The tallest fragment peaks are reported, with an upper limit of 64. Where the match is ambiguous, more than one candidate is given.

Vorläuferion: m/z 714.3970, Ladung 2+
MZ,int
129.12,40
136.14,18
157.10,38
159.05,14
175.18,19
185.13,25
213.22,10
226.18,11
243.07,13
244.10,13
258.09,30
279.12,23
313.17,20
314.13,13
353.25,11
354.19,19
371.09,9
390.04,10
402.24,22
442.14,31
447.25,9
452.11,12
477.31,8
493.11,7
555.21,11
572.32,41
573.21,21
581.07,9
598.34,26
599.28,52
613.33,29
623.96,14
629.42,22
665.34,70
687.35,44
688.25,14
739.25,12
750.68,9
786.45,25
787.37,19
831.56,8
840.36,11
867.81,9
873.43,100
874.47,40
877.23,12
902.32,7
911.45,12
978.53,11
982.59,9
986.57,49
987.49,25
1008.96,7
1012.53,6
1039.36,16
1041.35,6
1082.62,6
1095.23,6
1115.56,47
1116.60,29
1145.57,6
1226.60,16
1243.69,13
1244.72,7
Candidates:
1. ALQELSVDGLLNR (99%)
Modified residues: none; Theoretical neutral mass: 1426.7780 Da; Error: +1.0 ppm; Matched intensity: 49%; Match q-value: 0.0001; Observed mass: 1426.779 Da; Order not shown by the fragments: A1-L2, G9-L10, L11-N12
Annotation:
157.10 a(2) or y(1)-H2O
175.18 y(1)
185.13 b(2)
313.17 b(3)
402.24 y(3)
442.14 b(4)
555.21 b(5)
572.32 y(5)
573.21 y(5) 13C
687.35 y(6)
688.25 y(6) 13C
786.45 y(7)
873.43 y(8)
874.47 y(8) 13C
986.57 y(9)
987.49 y(9) 13C
1115.56 y(10)
1116.60 y(10) 13C
1226.60 y(11)-NH3
1243.69 y(11)
1244.72 y(11) 13C

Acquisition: Derived from Xenopus laevis. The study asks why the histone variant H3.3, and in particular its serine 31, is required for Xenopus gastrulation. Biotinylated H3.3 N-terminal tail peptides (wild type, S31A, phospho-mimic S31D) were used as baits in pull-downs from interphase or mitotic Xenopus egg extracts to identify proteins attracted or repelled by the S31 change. Enzyme: trypsin. MS/MS on Orbitrap Fusion, fragmentation by HCD. MS2 resolution: low (0.5 m/z tolerance).